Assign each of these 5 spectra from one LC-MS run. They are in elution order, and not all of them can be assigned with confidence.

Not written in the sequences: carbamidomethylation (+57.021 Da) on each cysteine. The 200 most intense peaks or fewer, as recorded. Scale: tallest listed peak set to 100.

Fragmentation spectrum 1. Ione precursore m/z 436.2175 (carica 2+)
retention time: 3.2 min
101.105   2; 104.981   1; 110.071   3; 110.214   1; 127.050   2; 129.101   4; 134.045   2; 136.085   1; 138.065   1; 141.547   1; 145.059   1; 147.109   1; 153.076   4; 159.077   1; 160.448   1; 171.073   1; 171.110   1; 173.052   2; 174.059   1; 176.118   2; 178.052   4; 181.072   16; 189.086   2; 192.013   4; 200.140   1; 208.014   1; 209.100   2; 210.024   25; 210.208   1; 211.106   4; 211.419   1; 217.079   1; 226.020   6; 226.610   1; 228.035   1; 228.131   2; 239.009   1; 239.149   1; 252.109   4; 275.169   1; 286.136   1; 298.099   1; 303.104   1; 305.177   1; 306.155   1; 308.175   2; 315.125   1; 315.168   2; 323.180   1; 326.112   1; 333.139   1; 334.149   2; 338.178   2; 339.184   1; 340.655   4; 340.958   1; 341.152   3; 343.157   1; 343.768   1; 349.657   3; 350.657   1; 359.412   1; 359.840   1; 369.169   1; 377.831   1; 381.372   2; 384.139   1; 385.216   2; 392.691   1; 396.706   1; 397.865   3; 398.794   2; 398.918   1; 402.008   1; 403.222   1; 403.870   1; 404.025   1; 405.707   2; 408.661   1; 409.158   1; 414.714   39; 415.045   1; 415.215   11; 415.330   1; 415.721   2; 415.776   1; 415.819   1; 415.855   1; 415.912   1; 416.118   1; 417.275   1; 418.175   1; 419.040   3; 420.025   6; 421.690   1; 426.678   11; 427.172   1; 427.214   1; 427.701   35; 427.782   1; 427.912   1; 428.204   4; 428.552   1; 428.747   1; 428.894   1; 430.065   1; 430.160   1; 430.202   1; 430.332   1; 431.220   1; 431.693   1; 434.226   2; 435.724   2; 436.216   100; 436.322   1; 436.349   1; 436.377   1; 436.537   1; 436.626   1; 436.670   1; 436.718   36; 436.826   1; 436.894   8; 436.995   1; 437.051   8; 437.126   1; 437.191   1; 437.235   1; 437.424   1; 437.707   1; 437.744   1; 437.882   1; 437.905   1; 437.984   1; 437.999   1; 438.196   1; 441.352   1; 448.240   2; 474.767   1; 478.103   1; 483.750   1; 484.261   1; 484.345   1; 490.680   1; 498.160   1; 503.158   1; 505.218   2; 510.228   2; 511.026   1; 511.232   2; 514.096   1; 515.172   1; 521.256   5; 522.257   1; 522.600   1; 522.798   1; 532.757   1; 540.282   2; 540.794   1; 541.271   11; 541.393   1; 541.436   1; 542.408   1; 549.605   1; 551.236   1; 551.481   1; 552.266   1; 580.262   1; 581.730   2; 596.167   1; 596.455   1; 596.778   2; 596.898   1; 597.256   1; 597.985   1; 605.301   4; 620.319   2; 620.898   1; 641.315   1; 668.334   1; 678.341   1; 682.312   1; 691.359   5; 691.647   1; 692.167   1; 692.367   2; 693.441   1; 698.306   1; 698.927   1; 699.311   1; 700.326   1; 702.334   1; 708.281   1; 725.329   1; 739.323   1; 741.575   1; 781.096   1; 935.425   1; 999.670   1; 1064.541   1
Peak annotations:
y3 +GTK: 305.18
y4 +E: 434.23
y5 +S: 521.26
y6 +V: 620.32
y7 +A: 691.36
b1 +(+43.01)-H: 181.07
b2 +A: 252.11
b7: 725.33
y1-18: 129.10
y4-17^2: 209.10
a1: 153.08
a3: 323.18
precursor-18^2: 427.21
precursor-17^2: 427.70
precursor^2: 436.22
imm. H: 110.07
precursor-17^2 isotope: 428.20
y5 isotope: 522.26
y7 isotope: 692.37
Rank 1: (+43.01)-HAVSEGTK (prob. 0.45)
Measured neutral mass: 870.420 Da

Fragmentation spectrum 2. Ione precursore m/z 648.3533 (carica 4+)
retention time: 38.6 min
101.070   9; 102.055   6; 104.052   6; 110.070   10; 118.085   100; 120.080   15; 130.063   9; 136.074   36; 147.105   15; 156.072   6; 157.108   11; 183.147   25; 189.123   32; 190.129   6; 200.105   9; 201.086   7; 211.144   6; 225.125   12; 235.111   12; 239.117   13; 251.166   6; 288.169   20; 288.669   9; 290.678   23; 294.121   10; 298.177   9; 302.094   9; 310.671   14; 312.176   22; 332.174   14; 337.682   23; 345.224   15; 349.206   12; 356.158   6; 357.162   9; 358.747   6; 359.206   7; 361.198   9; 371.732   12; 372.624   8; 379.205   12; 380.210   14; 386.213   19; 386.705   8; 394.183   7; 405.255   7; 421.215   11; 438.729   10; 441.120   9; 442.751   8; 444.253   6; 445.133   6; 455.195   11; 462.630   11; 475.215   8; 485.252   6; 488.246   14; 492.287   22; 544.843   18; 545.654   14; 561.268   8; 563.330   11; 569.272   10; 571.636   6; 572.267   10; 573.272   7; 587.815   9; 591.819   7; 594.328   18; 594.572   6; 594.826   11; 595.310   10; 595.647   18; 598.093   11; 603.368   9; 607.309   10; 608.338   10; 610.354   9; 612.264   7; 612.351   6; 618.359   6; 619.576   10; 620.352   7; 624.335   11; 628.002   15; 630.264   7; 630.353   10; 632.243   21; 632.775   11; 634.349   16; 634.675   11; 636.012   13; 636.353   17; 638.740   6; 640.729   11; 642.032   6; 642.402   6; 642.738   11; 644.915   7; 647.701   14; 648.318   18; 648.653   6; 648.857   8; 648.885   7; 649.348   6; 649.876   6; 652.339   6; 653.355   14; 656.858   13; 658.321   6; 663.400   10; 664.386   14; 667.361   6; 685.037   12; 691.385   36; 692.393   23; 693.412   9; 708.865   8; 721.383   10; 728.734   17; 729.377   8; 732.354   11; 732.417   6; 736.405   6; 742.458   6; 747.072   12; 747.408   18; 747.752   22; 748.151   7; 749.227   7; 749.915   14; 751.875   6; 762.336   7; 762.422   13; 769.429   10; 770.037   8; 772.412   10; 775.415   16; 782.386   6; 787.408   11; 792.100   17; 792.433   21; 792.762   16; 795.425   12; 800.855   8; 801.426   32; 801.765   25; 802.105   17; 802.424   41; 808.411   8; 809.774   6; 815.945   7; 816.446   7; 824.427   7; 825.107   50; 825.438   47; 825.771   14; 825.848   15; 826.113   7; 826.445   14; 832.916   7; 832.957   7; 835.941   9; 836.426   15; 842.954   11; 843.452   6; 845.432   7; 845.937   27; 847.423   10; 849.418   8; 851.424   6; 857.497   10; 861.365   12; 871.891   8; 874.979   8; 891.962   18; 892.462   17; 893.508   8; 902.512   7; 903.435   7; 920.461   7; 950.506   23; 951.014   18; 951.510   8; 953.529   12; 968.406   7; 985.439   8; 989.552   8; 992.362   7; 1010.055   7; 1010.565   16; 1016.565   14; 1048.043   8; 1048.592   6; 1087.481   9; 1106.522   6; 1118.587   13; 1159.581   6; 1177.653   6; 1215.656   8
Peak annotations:
y1 +V: 118.09
y2 +A: 189.12
y5 +YGY: 572.27
y14^2: 845.43
y16^2 +PL: 950.51
b3 +LQH: 379.21
b4 +I: 492.29
b5 +Q: 620.35
b6 +A: 691.39
b10^2: 587.82
b11^2 +E: 652.34
b16^2: 953.53
b16^3: 636.01
b17^2 +I: 1010.06
b19^3 +YG: 747.07
b20^3 +Y: 801.43
b21^3 +A: 825.11
y14-18^2: 836.43
b2-17: 225.13
b3-18: 361.20
b6-17^2: 337.68
b7-17^2: 386.21
b8-17^2: 442.75
b13-17^2: 749.92
int(PLS): 298.18
imm. Q: 101.07
imm. E: 102.06
imm. H: 110.07
imm. Y: 136.07
y2 isotope: 190.13
y5 isotope: 573.27
b6 isotope: 692.39
b19^3 isotope: 747.41
b20^3 isotope: 801.77
b20^3 2nd isotope: 802.11
b21^3 isotope: 825.44
b21^3 2nd isotope: 825.77
b21^3 3rd isotope: 826.11
y16^2 isotope: 951.01
y16^2 2nd isotope: 951.51
b17^2 isotope: 1010.57
Rank 1: LQHIQAPLSWELVRPHIYGYAV (prob. 0.90)
Precursor mass error: -0.6 ppm
Organism: Homo sapiens
Measured neutral mass: 2589.384 Da
Peptide ends: one end was not made by the enzyme

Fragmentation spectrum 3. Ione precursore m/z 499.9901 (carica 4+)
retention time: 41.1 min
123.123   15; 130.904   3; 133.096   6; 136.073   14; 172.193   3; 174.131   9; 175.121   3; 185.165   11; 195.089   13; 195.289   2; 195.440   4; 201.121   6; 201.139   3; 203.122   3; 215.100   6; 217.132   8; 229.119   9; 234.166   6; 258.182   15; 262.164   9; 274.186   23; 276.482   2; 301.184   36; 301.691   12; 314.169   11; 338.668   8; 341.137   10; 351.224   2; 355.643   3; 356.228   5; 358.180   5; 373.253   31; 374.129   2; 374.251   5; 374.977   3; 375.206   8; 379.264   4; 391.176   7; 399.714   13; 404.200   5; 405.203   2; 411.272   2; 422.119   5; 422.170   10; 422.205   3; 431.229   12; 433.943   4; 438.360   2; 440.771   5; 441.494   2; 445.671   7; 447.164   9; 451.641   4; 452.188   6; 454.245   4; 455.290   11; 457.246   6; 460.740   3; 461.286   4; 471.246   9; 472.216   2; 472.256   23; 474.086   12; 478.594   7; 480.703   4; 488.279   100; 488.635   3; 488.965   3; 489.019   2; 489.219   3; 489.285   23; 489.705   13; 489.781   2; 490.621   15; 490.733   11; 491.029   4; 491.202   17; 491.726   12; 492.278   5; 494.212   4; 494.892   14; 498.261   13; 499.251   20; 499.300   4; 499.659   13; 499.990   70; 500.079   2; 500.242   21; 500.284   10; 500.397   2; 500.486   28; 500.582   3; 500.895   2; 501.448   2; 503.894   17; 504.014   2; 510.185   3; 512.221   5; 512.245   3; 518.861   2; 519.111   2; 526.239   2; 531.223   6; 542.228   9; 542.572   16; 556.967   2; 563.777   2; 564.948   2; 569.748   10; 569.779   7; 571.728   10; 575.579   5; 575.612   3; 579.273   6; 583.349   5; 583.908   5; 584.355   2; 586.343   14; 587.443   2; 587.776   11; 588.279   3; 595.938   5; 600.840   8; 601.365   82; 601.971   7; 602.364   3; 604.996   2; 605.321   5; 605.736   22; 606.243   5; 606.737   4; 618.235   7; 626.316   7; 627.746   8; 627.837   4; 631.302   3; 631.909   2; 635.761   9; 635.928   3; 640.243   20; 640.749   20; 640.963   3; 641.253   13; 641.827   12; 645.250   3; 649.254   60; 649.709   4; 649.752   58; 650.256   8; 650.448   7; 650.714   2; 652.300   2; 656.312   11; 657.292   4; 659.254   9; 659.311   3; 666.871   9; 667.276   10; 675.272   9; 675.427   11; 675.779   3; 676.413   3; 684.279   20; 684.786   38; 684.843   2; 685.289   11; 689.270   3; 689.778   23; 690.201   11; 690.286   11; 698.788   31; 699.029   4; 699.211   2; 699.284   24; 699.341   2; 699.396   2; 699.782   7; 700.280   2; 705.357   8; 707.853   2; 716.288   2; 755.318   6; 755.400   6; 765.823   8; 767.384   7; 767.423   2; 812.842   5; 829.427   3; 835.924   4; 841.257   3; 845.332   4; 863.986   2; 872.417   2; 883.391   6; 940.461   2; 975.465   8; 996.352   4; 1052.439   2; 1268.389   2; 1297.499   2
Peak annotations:
y1 +R: 175.12
y2 +V: 274.19
y3 +V: 373.25
y4 +D: 488.28
y5 +L: 601.37
y5^2: 301.18
y13^2: 705.36
b2 +GH: 195.09
b6: 645.25
b7 +A: 716.29
b8 +E: 845.33
b11^2 +LVD(+37.96): 605.74
b12 +S: 1297.50
b12^2: 649.25
b13^2 +V: 698.79
b14^2 +L: 755.32
b15^2 +D: 812.84
y3-17: 356.23
y4-17: 471.25
y5-18: 583.35
b12-18^2: 640.24
b13-18^2: 689.78
precursor^4: 499.99
int(AEL): 314.17
imm. Y: 136.07
precursor^4 isotope: 500.24
y5-18 isotope: 584.36
y5 isotope: 602.36
b11^2 isotope: 606.24
b12-18^2 isotope: 640.75
b12-18^2 2nd isotope: 641.25
b12^2 isotope: 649.75
b12^2 2nd isotope: 650.26
b13-18^2 isotope: 690.29
b13^2 isotope: 699.28
b13^2 2nd isotope: 699.78
b13^2 3rd isotope: 700.28
Rank 1: GHYTEGAELVDSVLDVVR plus a potassium ion in place of a proton (+37.956 Da), site not determined (prob. 0.90)
Measured neutral mass: 1995.931 Da

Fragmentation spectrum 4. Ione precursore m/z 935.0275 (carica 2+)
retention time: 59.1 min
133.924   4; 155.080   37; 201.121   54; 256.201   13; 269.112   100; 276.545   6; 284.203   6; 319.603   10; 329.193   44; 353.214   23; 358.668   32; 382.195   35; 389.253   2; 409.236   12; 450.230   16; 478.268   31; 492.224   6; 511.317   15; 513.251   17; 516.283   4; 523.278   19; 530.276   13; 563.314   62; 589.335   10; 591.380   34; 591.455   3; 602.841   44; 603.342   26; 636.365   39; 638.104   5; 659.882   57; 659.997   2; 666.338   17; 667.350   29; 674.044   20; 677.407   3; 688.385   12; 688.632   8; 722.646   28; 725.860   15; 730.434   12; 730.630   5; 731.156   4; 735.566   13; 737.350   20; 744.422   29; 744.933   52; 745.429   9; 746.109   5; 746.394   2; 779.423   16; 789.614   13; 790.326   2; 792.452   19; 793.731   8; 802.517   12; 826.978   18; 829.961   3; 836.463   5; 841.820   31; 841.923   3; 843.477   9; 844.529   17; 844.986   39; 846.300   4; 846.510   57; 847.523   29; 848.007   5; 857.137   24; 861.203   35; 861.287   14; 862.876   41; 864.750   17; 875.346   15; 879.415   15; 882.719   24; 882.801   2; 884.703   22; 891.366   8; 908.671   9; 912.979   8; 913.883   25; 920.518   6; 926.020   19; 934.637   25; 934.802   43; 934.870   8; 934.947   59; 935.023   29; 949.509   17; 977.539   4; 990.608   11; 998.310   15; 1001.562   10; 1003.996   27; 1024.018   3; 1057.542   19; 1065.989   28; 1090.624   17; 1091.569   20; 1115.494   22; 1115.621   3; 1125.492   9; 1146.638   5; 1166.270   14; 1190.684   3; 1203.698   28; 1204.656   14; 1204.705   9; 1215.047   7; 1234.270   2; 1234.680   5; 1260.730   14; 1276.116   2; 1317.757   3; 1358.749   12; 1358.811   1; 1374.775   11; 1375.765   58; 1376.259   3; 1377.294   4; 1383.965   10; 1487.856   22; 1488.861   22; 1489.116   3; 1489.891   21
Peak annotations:
y2 +SY: 269.11
y3 +L: 382.20
y6 +GNI: 666.34
y7 +L: 779.42
b3 +LGI: 284.20
b7: 636.37
b9 +PL: 846.51
b11 +PF: 1090.62
b12 +L: 1203.70
b13 +G: 1260.73
b14 +N: 1374.78
b15 +I: 1487.86
a3: 256.20
precursor-18^2: 926.02
precursor^2: 935.02
b12 isotope: 1204.71
b15 isotope: 1488.86
Rank 1: LGIPGPTPLPFLGNILSY (prob. 0.99)
Precursor mass error: -2.3 ppm
Organism: Homo sapiens
Measured neutral mass: 1868.040 Da
Peptide ends: one end was not made by the enzyme

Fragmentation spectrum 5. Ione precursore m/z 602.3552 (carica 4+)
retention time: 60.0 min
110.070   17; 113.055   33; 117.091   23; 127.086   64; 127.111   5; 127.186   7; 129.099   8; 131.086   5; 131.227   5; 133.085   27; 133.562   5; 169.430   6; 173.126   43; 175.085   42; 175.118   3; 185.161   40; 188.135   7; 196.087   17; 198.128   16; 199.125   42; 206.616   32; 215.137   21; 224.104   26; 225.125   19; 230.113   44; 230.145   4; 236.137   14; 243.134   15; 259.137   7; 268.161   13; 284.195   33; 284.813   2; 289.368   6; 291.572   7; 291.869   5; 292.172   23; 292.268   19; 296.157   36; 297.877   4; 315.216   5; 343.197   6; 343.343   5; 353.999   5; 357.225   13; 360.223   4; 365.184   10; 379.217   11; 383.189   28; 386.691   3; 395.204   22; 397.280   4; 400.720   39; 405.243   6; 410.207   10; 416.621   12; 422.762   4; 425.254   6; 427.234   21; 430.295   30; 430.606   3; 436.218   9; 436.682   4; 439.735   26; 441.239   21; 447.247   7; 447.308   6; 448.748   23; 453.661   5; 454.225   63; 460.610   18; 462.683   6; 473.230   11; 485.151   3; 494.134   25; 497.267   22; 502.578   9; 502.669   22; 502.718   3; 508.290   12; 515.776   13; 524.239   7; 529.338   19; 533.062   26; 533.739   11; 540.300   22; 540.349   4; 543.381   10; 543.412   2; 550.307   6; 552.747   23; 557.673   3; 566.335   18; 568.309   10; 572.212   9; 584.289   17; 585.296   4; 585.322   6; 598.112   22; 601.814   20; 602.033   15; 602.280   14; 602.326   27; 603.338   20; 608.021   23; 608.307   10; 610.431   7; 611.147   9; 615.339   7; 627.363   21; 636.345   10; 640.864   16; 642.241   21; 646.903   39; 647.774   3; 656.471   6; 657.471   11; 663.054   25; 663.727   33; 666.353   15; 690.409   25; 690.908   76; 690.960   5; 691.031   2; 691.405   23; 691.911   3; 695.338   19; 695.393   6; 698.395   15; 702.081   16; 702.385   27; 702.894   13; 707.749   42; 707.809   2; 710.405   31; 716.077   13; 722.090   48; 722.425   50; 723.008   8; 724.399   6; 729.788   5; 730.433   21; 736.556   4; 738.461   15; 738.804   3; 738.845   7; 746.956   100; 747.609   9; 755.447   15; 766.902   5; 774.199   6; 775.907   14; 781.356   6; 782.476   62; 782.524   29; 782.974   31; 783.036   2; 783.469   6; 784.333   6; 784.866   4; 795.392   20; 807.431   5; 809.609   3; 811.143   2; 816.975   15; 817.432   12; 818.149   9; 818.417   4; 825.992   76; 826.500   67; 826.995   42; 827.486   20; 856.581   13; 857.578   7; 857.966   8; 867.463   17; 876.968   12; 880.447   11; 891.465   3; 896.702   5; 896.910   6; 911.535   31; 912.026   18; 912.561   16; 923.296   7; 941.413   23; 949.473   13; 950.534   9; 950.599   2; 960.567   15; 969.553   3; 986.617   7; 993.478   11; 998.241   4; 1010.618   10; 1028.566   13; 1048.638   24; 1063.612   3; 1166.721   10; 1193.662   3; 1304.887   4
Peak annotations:
y4: 430.30
y5 +L: 543.38
y6 +I: 656.47
y8 +TV: 856.58
y12^2: 646.90
y13^2 +S: 690.41
y13^3: 460.61
y14^2 +L: 746.96
y15^2 +A: 782.48
y16^2 +S: 825.99
y17^2 +K(+43.01): 911.54
y17^3: 608.02
y21^3: 722.09
b2 +EL: 243.13
b6: 585.32
b15^2: 775.91
y16-18^2: 816.98
b2-18: 225.13
b3-18: 296.16
b4-18: 383.19
b5-18: 454.23
b9-18^2: 448.75
b14-18^2: 702.39
b15-18^2: 766.90
b16-18^2: 817.43
b17-17^2: 867.46
a2: 215.14
int(ASA): 230.11
int(ILG): 284.20
int(LASA): 343.20
int(LSGH): 395.20
int(ILGL): 397.28
imm. H: 110.07
y21^3 isotope: 722.43
y15^2 isotope: 782.97
y16^2 isotope: 826.50
y16^2 2nd isotope: 827.00
y8 isotope: 857.58
Rank 1: ELASALK(+43.01)SALSGHLETVILGLLK (prob. 0.40)
Measured neutral mass: 2405.392 Da

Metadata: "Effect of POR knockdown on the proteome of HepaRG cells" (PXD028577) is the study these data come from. Sample: Homo sapiens. Proteomic effects of CRISPR/Cas9-mediated POR knockdown in the human hepatic cell line HepaRG were studied. Two independent POR knockdown lines were compared with a vector control line using label-free LC-MS/MS, with three biological replicates each. Conditions of this sample: strain: HepaRG; material: differentiated HepaRG cells. The proteins had been digested by trypsin. MS/MS acquired on 6550 iFunnel Q-TOF LC/MS.